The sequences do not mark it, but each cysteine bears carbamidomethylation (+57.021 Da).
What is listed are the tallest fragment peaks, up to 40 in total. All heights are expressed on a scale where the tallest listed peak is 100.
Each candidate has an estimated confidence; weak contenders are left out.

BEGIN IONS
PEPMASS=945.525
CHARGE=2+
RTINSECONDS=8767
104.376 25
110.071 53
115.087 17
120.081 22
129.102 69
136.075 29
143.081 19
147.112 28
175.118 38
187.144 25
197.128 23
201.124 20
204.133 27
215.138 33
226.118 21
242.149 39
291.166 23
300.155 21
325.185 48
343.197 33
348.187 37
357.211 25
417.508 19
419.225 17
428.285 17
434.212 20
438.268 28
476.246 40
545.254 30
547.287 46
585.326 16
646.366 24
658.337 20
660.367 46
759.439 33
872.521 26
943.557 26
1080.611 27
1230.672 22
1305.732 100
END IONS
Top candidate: AAVTLEPQHALVLAGAGSGK, probability 0.99
PTMs: none | Elemental formula: C83H140N24O26 | Bond coverage: 16 of 19 | Protein match: DNA 3'-5' helicase (L490_1985, A0ABR4RCE1) | Residues: 12-31 | Measured neutral mass: 1889.035 Da | Order not shown by the fragments: L5-E6, P7-Q8
Ions assigned: y14 at 1305.732, y1-H2O at 129.102, Imm-H at 110.071, b4-H2O at 325.185, y7 at 547.287, y8 at 660.367, y6 at 476.246, b3 at 242.149, y4 at 348.187, b4 at 343.197, internal-TL at 215.138, y9 at 759.439, y1 at 147.112, b5-H2O at 438.268, y2 at 204.133, y12 at 1080.611, y10 at 872.521, y11 at 943.557, internal-TL-CO at 187.144, internal-PQHALV at 646.366, y3 at 291.166, internal-TL-H2O at 197.128, b12 at 1230.672, internal-PQ at 226.118, internal-VT at 201.124, internal-PQHA at 434.212, b2 at 143.081, a2 at 115.087, y5 at 419.225, b6 at 585.326

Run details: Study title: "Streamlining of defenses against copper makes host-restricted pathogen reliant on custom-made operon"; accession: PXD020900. Taxon: Bordetella bronchiseptica. Experimental condition: material: cells; medium: Stainer-Scholte medium. The digest was prepared with trypsin. The measurements were made on Q Exactive.